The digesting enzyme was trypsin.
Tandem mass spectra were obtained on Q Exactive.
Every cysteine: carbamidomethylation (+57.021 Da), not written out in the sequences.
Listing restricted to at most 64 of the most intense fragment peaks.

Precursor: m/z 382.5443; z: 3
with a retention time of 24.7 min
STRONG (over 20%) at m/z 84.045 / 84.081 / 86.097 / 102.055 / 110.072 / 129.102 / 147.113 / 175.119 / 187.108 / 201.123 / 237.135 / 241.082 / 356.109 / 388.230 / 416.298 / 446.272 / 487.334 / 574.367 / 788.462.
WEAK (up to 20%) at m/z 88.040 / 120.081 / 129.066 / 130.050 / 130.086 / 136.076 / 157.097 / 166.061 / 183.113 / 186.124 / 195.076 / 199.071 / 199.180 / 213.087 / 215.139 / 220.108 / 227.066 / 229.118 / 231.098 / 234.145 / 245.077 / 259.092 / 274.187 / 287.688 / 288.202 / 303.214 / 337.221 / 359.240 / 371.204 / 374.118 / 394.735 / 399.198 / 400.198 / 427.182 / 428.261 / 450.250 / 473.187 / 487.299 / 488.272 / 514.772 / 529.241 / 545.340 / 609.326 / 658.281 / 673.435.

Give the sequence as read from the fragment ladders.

Charge 3+ and m/z 382.5443 put the neutral mass of the precursor at 1144.611 Da.

From the C-terminus, the y series, with water plus one proton (19.018) as its origin:
y1 147.113: +128.095 = K
y2 303.214: +156.101 = R
y3 416.298: +113.084 = L/I
y4 487.334: +71.036 = A
y5 574.367: +87.033 = S
y6 673.435: +99.068 = V
y7 788.462: +115.027 = D
What remains between the final y ion and the whole peptide (MH+)? 357.16 = a gap, left open

Starting from a proton (1.007), the b series reads from the N-terminus:
b2 229.118: +228.111 = a gap that could be D + L/I, or E + V, or M + P
b4 473.187: +244.069 = a gap that could be D + E, or M(+15.99) + P

Across the two ladders, b 229.118 to the complement of y 788.462: 129.05 = E

Together the steps give [gap 228.111]EDVSALRK, with each open stretch written as its mass. Read L as L or I.

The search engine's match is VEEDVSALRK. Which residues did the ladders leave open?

VE accounts for the 228.111 gap (calc. 228.111).
Peptide mass: 1144.609 Da (calculated).

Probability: 0.99
Peaks accounted for: 84.05 imm E-H2O; 84.08 imm K-NH3; 86.10 imm L/I; 88.04 imm D; 102.06 imm E; 129.10 y1-H2O; 130.09 y1-NH3; 147.11 y1; 201.12 a2; 229.12 b2; 287.69 y5 2+; 303.21 y2; 337.22 y6 2+; 356.11 int(EED-H2O); 374.12 int(EED); 394.74 y7 2+; 416.30 y3; 428.26 int(SALR); 450.25 y8-H2O 2+; 473.19 b4; 487.33 y4; 514.77 y9-H2O 2+; 574.37 y5; 673.44 y6; 788.46 y7